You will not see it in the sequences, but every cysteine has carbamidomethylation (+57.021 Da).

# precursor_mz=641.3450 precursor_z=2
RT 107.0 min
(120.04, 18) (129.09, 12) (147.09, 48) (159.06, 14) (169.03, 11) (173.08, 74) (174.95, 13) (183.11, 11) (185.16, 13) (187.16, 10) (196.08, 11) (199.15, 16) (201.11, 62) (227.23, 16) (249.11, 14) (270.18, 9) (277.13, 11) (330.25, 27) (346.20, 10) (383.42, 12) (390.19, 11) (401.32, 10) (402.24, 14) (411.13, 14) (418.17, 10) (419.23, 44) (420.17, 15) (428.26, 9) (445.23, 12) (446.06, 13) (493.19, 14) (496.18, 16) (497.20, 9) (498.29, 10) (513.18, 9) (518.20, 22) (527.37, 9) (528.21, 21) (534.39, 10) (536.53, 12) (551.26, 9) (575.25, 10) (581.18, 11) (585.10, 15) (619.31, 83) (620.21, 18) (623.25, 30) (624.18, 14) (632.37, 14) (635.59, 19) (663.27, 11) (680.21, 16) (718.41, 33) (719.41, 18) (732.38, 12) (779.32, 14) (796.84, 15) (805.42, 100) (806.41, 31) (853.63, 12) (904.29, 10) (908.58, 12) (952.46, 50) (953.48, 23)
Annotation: y1 at 174.95, y3 at 419.23, y4 at 518.20, y5 at 619.31, y6 at 718.41, y7 at 805.42, y8 at 952.46, b2 at 201.11, b3 at 330.25, b6 at 663.27, y3-NH3 at 402.24, b2-H2O at 183.11, a2 at 173.08, precursor-H2O²⁺ at 632.37, immonium F at 120.04, y3 isotope at 420.17, y5 isotope at 620.21, y6 isotope at 719.41, y7 isotope at 806.41, y8 isotope at 953.48
What it could be:
  SLEFSVTVPFR (prob. 99%)
Modifications: none | Monoisotopic mass: 1280.6765 Da | Intensity explained: 53% | Organism: Mus musculus

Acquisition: Derived from Mus musculus. The sample: material: foetal testis; time: embryonic day 16.5; genotype: wild type; treatment: benzonase; extract: anti-HA immunoprecipitation. The protease used was trypsin. Recorded with HCD fragmentation (instrument: Orbitrap Fusion Lumos). The fragment scans are low resolution (about ±0.5 m/z).